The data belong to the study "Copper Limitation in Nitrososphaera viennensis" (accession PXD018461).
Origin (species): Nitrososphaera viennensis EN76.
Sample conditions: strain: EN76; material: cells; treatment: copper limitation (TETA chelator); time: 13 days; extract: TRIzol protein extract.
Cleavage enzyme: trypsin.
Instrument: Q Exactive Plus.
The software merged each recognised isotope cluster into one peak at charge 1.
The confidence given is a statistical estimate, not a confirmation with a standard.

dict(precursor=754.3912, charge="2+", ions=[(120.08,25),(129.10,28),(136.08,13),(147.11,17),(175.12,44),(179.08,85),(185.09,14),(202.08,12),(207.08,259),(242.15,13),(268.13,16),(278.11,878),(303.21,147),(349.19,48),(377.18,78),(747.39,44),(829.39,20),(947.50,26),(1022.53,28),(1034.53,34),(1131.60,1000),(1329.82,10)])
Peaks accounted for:
y1	175.12
y2	303.21
y6	747.39
y9	1034.53
y10	1131.60
b1	207.08
b2	278.11
b3	377.18
a1	179.08
a3	349.19
internal PS	185.09
imm. Y	136.08
Leading candidate: [Carbamyl]-YAVPSTVSEIDKR
Match probability: 85%
Modified residues: carbamylation on the N-terminus
Error: +0.0 ppm
Matched intensity: 93%
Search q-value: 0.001
Protein match: Uncharacterized protein (NVIE_012190, A0A060HQL6)
Position in protein: 141-153
Taxon: Nitrososphaera viennensis
Neutral mass: 1506.768 Da